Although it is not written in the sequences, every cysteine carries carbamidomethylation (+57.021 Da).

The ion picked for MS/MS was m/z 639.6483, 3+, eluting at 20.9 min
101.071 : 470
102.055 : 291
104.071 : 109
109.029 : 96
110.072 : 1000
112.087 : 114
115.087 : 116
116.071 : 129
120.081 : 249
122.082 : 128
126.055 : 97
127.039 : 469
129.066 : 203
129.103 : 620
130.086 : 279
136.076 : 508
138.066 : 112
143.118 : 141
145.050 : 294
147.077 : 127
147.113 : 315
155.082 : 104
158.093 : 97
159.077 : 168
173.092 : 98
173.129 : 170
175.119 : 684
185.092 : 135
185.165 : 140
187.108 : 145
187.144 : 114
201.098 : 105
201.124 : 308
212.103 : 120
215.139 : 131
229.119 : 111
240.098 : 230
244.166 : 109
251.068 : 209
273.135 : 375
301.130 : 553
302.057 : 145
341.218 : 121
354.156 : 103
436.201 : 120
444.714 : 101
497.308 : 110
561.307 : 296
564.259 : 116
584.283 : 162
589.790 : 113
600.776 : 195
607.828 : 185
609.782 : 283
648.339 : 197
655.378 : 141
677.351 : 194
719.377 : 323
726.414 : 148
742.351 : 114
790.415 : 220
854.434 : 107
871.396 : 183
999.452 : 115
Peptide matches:
1. SPYHVSAEQQAASPM(+15.99)VAK: 95%
Precursor error: +6.9 ppm; Bonds covered: 10 of 17; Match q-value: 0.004; Order not shown by the fragments: S1-P2, Y3-V5, S6-A7, P14-A17
Explained peaks: Q immonium at 101.071, E immonium at 102.055, H immonium at 110.072, y(1)-H2O at 129.103, y(1)-NH3 at 130.086, Y immonium at 136.076, y(1) at 147.113, b(2) at 185.092, y(2)-NH3 at 201.124, b(8)++ at 436.201, y(5)-CH4SO at 497.308, y(5) at 561.307, b(10)++ at 564.259, b(5) at 584.283, y(6) at 648.339, y(7)-CH4SO at 655.378, y(7) at 719.377, y(8)-CH4SO at 726.414, b(7) at 742.351, y(8) at 790.415, b(8) at 871.396, b(9) at 999.452

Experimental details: Sample details: material: painting ground layer (canvas). The proteins were cleaved with trypsin. The measurements used Q Exactive HF as the mass spectrometer and HCD for fragmentation.